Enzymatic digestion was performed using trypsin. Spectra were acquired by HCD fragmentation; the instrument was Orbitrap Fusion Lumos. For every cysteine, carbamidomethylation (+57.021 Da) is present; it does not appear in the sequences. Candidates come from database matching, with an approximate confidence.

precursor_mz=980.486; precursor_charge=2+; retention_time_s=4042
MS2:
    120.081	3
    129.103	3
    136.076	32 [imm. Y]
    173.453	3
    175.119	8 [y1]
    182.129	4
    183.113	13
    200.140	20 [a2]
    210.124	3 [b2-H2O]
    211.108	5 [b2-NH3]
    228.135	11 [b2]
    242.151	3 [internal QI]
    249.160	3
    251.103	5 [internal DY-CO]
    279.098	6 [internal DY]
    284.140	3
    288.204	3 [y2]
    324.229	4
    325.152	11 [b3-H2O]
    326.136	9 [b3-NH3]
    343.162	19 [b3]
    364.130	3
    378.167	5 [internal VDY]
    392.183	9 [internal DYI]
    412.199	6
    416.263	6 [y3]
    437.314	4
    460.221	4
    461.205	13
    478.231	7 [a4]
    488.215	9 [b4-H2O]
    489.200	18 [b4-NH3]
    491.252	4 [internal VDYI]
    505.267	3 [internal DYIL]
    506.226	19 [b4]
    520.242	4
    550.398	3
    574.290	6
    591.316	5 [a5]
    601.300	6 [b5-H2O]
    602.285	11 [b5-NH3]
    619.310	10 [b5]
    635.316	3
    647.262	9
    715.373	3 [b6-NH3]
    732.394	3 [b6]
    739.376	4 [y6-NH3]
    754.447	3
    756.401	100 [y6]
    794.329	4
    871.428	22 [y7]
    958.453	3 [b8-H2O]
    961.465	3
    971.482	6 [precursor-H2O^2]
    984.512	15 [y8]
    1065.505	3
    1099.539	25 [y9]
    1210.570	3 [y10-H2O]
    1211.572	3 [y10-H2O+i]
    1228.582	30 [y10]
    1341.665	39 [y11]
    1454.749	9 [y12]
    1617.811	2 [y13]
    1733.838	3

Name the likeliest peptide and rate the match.
QVDYILEDIDPNEQIR (prob. 99%)